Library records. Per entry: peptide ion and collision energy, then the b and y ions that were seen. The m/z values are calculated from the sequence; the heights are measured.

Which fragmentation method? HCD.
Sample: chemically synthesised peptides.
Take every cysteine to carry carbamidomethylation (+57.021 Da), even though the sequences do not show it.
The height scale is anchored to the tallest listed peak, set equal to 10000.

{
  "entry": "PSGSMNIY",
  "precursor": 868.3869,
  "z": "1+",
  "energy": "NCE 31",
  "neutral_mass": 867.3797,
  "data": [[182.081,300,"y1"],[185.092,1500,"b2"],[242.114,2100,"b3"],[295.165,500,"y2"],[329.146,6401,"b4"],[409.208,200,"y3"],[460.186,3201,"b5"],[574.229,10000,"b6"],[687.313,5801,"b7"]]
}

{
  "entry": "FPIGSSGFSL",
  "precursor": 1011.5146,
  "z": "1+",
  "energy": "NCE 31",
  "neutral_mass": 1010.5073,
  "data": [[219.134,3501,"y2"],[245.128,8301,"b2"],[358.213,5400,"b3"],[415.234,6602,"b4"],[502.266,4199,"b5"],[646.320,10000,"b7"],[654.309,3899,"y7"],[793.388,6001,"b8"],[864.446,8999,"y9"],[880.420,3401,"b9"]]
}

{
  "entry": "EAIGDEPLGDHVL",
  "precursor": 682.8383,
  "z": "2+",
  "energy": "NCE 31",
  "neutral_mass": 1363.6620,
  "data": [[132.102,500,"y1"],[201.087,7598,"b2"],[231.170,600,"y2"],[314.171,800,"b3"],[368.229,1700,"y3"],[371.193,400,"b4"],[375.711,1200,"y7++"],[483.256,500,"y4"],[486.219,500,"b5"],[540.278,2400,"y5"],[582.798,1700,"y11++"],[615.262,200,"b6"],[653.362,800,"y6"],[750.414,10000,"y7"],[879.457,2200,"y8"],[994.484,1899,"y9"],[1051.505,9102,"y10"],[1164.589,1500,"y11"]]
}

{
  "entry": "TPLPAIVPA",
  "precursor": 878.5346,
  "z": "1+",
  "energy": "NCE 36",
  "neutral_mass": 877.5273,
  "data": [[187.108,4399,"y2"],[199.108,5698,"b2"],[286.176,1300,"y3"],[312.192,8198,"b3"],[409.245,3101,"b4"],[480.282,10000,"b5"],[567.350,200,"y6"],[593.366,4099,"b6"],[692.434,600,"b7"]]
}

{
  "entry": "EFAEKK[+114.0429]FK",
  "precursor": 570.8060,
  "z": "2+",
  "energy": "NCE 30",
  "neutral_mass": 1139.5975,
  "data": [[147.113,3000,"y1"],[277.118,3899,"b2"],[294.181,2400,"y2"],[332.711,600,"y4++"],[348.155,1400,"b3"],[397.232,1000,"y5++"],[432.751,7900,"y6++"],[477.198,600,"b4"],[506.285,7700,"y7++"],[536.319,5298,"y3"],[664.414,5898,"y4"],[793.457,5000,"y5"],[847.431,1100,"b6"],[864.494,10000,"y6"],[994.499,1000,"b7"],[1011.562,300,"y7"]]
}

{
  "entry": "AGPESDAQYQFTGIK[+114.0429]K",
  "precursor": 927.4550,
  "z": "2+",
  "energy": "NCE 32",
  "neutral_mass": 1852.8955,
  "data": [[129.066,300,"b2"],[147.113,700,"y1"],[226.119,2000,"b3"],[355.161,1500,"b4"],[389.251,10000,"y2"],[442.193,700,"b5"],[502.335,1700,"y3"],[557.220,1801,"b6"],[559.356,5498,"y4"],[628.257,2300,"b7"],[660.404,5298,"y5"],[756.316,1400,"b8"],[807.472,4900,"y6"],[863.426,1700,"y14++"],[935.531,2600,"y7"],[1047.438,300,"b10"],[1098.594,6099,"y8"],[1226.653,2000,"y9"],[1297.690,2700,"y10"],[1412.717,1600,"y11"],[1465.659,300,"b14"],[1499.749,2200,"y12"],[1628.792,500,"y13"]]
}

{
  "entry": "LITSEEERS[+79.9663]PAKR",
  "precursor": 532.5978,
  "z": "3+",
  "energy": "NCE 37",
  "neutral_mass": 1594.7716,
  "data": [[175.119,10000,"y1"],[227.175,3301,"b2"],[303.214,1300,"y2"],[397.705,500,"y6++"],[462.227,400,"y7++"],[471.304,7998,"y4"],[526.748,400,"y8++"],[591.269,600,"y9++"],[634.785,1801,"y10++"],[685.309,5498,"y11++"],[741.851,1200,"y12++"],[794.403,400,"y6"]]
}

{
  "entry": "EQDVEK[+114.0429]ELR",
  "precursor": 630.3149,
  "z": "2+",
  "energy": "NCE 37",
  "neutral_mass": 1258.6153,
  "data": [[175.119,3301,"y1"],[258.108,500,"b2"],[288.203,3999,"y2"],[373.135,600,"b3"],[417.246,2900,"y3"],[659.383,5698,"y4"],[788.426,10000,"y5"],[887.495,4700,"y6"],[1002.521,9600,"y7"]]
}

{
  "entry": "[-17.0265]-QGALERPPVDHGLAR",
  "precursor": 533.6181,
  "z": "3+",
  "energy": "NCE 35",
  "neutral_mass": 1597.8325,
  "data": [[169.061,300,"b2"],[175.119,1801,"y1"],[240.098,200,"b3"],[246.156,700,"y2"],[277.164,6299,"y5++"],[319.666,2500,"b6++"],[334.677,1801,"y6++"],[353.182,1200,"b4"],[359.240,1100,"y3"],[368.193,1100,"b7++"],[416.262,10000,"y4"],[416.719,100,"b8++"],[432.738,800,"y8++"],[481.264,2900,"y9++"],[482.225,300,"b5"],[553.320,6699,"y5"],[559.315,3501,"y10++"],[592.296,1000,"b11++"],[620.807,800,"b12++"],[623.836,6299,"y11++"],[638.326,5298,"b6"],[668.347,3999,"y6"],[677.349,200,"b13++"],[680.378,2100,"y12++"],[715.897,400,"y13++"],[735.378,300,"b7"],[767.416,600,"y7"],[864.469,700,"y8"],[931.500,900,"b9"],[961.521,1100,"y9"],[1046.526,5498,"b10"]]
}

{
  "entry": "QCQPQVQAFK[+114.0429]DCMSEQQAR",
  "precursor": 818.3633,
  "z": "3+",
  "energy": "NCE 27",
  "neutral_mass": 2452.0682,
  "data": [[175.119,700,"y1"],[246.156,800,"y2"],[289.096,2800,"b2"],[374.215,1100,"y3"],[417.155,1801,"b3"],[502.273,1300,"y4"],[505.213,2700,"y8++"],[631.316,1300,"y5"],[642.266,400,"b5"],[683.796,2800,"y10++"],[718.348,4399,"y6"],[741.335,500,"b6"],[757.330,2700,"y11++"],[792.848,1700,"y12++"],[849.388,2500,"y7"],[856.878,800,"y13++"],[906.412,1600,"y14++"],[1009.419,3000,"y8"],[1018.967,10000,"y16++"],[1087.499,500,"b9"],[1124.446,5898,"y9"],[1366.584,1700,"y10"],[1513.652,900,"y11"],[1584.689,900,"y12"]]
}

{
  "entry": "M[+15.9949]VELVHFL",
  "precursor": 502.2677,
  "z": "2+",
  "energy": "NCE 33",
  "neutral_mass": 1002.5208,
  "data": [[132.102,800,"y1"],[247.111,3701,"b2"],[279.170,3899,"y2"],[363.186,1300,"b6++"],[376.154,3000,"b3"],[416.229,10000,"y3"],[436.720,100,"b7++"],[489.238,1600,"b4"],[515.298,2500,"y4"],[588.306,3000,"b5"],[628.382,2200,"y5"],[725.365,1400,"b6"],[757.424,4800,"y6"],[856.493,1100,"y7"]]
}

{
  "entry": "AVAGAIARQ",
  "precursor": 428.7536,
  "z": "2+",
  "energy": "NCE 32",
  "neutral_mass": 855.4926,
  "data": [[147.076,700,"y1"],[171.113,3799,"b2"],[242.150,500,"b3"],[244.153,100,"y4++"],[299.171,300,"b4"],[303.178,300,"y2"],[370.208,200,"b5"],[374.215,1899,"y3"],[487.299,2500,"y4"],[558.336,2300,"y5"],[615.357,4600,"y6"],[686.394,10000,"y7"],[785.463,200,"y8"]]
}

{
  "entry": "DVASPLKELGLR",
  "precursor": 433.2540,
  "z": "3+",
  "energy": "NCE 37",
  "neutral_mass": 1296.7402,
  "data": [[175.119,2100,"y1"],[215.103,2500,"b2"],[286.140,400,"b3"],[288.203,300,"y2"],[345.224,2400,"y3"],[358.227,1300,"y6++"],[414.769,600,"y7++"],[458.309,4299,"y4"],[463.295,3999,"y8++"],[506.811,1500,"y9++"],[542.330,400,"y10++"],[587.351,7100,"y5"],[715.446,10000,"y6"],[828.530,4800,"y7"],[925.583,2400,"y8"]]
}

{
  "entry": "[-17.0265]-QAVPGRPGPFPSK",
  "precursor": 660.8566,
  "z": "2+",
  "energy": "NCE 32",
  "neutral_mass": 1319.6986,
  "data": [[147.113,1300,"y1"],[183.076,100,"b2"],[234.145,1100,"y2"],[282.145,300,"b3"],[331.198,5801,"y3"],[373.701,100,"b8++"],[478.266,200,"y4"],[520.288,10000,"y10++"],[569.822,500,"y11++"],[575.319,200,"y5"],[592.320,1300,"b6"],[632.340,100,"y6"],[729.393,1200,"y7"],[746.394,800,"b8"],[843.447,200,"b9"],[885.494,100,"y8"],[942.516,800,"y9"],[990.516,5000,"b10"],[1039.568,3501,"y10"],[1174.600,500,"b12"]]
}